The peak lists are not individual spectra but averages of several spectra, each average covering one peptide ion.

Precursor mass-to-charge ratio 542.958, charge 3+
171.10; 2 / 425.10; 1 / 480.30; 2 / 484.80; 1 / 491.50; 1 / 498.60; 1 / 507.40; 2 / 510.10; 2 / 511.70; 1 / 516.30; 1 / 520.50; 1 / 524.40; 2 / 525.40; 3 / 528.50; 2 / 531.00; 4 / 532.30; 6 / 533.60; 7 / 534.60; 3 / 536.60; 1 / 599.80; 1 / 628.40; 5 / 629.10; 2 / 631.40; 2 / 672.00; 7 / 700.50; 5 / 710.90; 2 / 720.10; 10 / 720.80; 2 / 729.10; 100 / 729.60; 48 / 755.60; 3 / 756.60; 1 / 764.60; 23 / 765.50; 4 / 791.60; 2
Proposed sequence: VAGGSGSTHLEVPFLR
Estimated confidence: near certain
Other candidates: none in contention
Monoisotopic mass: 1625.8526 Da; From protein: RNA polymerase II-associated protein 1 homolog (SPAC664.03, Q9US06); Position in protein: 99-114; Organism: Schizosaccharomyces pombe; Residues whose order the peaks leave open: G6-V12, P13-R16
Ion assignments: b(2)+ = 171.10; y(4)+ = 532.30; y(11)++ = 628.40; y(12)++ = 672.00; y(13)++ = 700.50; y(14)-H2O++ = 720.10; y(14)++ = 729.10; y(15)-H2O++ = 755.60; y(15)++ = 764.60

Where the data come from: The biological material was derived from Schizosaccharomyces pombe. The data were collected using CID fragmentation. Fragments were measured at unit resolution, so match them within 0.5 m/z.